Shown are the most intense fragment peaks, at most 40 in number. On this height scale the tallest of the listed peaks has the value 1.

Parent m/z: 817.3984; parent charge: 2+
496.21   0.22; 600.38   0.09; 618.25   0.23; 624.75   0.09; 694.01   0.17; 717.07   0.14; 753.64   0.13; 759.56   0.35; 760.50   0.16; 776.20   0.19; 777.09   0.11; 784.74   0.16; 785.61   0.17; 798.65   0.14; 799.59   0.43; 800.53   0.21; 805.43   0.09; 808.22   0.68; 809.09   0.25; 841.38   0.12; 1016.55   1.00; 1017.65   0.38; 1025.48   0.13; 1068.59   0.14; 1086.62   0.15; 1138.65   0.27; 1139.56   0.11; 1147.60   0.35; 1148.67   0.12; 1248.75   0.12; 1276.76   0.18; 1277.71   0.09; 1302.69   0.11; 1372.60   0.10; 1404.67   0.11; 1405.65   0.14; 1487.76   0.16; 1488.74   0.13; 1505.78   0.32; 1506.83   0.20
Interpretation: KTQEMPFYIYADK 99%
Elemental formula: C76H112N16O22S
Calculated monoisotopic mass: 1632.7858 Da
Mass error: -2.2 ppm
Intensity explained: 60%
Observed mass: 1632.782 Da
Order not fixed by the main ion series: P6-Y8, Y10-A11
Matched peaks: 496.21 y4; 1016.55 y8; 1147.60 y9; 1276.76 y10; 1404.67 y11; 1505.78 y12; 753.64 y12 2+; 618.25 b5; 1025.48 b8; 1138.65 b9; 1372.60 b11; 1487.76 b12; 694.01 y11-H2O 2+; 600.38 b5-H2O; 808.22 prec-H2O 2+; 1017.65 y8 isotope; 1139.56 b9 isotope; 1148.67 y9 isotope; 1277.71 y10 isotope; 1506.83 y12 isotope

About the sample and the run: Sample details: run type: fraction series; organism: Methanosaeta and Candidatus Velamenicoccus archaeovorus (enrichment culture); material: cells; medium: methanogenic medium with limonene as carbon source; fraction: gel slice 10. The proteins were cleaved with trypsin. Recorded with CID fragmentation (instrument: LTQ Orbitrap Velos). The fragment scans are low resolution (about ±0.5 m/z).